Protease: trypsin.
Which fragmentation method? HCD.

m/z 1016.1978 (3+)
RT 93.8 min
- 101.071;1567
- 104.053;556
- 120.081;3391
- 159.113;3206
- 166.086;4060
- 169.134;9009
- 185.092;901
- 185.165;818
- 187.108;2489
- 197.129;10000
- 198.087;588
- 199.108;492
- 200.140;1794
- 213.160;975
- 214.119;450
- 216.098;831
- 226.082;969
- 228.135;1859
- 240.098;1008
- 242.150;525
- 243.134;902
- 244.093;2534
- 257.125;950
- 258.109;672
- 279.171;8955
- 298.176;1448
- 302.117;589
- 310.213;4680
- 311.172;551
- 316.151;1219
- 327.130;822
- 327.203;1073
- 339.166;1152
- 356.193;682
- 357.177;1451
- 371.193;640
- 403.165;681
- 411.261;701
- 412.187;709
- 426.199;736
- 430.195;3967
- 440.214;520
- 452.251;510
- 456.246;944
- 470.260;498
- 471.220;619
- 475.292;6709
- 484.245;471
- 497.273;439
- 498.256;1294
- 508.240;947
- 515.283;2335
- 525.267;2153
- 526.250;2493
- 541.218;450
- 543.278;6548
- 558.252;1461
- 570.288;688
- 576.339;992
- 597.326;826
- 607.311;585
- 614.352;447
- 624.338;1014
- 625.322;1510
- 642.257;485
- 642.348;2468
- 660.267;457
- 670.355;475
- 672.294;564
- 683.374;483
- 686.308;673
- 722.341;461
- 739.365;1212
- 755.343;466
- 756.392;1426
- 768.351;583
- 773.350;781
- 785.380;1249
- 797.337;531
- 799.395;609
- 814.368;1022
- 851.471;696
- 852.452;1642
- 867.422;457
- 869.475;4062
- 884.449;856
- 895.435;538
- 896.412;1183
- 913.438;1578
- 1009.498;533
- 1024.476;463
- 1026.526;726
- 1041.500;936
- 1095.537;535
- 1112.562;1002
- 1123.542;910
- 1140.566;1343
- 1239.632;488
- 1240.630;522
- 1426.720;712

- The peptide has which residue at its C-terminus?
  Phenylalanine, i.e. F.

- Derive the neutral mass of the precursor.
  3045.572 Da, from (m/z − 1.00728) × 3.

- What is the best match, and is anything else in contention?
  * SVENIVNINESNLQQVLEQSMTTPVLF (0.90)

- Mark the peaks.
  197.129 (internal-PV) | 169.134 (internal-PV-CO) | 279.171 (y2) | 475.292 (y4) | 543.278 (b5) | 310.213 (internal-PVL) | 869.475 (b8) | 166.086 (y1) | 430.195 (b4) | 120.081 (immonium F) | 159.113 (a2) | 244.093 (internal-EN) | 526.250 (b5-NH3) | 187.108 (b2) | 642.348 (b6) | 515.283 (a5) | 525.267 (b5-H2O) | 228.135 (internal-NI) | 200.140 (internal-NI-CO) | 852.452 (b8-NH3) | 101.071 (immonium Q) | 625.322 (b6-NH3) | 357.177 (internal-ENI) | 298.176 (internal-TPV) | 756.392 (b7) | 316.151 (b3) | 739.365 (b7-NH3) | 339.166 (internal-ENI-H2O) | 327.203 (internal-NIV) | 624.338 (b6-H2O) | 240.098 (internal-EQ-H2O) | 1112.562 (b10) | 576.339 (y5) | 213.160 (internal-IV) | 226.082 (internal-EN-H2O) | 257.125 (internal-QQ) | 456.246 (internal-VENI) | 243.134 (internal-LE) | 216.098 (internal-QS) | 185.165 (internal-IV-CO) | 1426.720 (b13) | 412.187 (b4-H2O) | 411.261 (internal-TPVL) | 851.471 (b8-H2O) | 356.193 (internal-NLQ) | 258.109 (internal-EQ) | 371.193 (internal-LEQ) | 471.220 (internal-NINE) | 198.087 (internal-QS-H2O) | 104.053 (immonium M) | 1095.537 (b10-NH3) | 242.150 (internal-LQ) | 470.260 (internal-QVLE) | 199.108 (internal-TP) | 214.119 (internal-VN) | 614.352 (a6)

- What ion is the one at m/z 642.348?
  m/z 642.348, ion b6, the first 6 residues (SVENIV), charge 1+.

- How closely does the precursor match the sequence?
  By calculation the m/z is 1016.1849, which means an error of +12.7 ppm.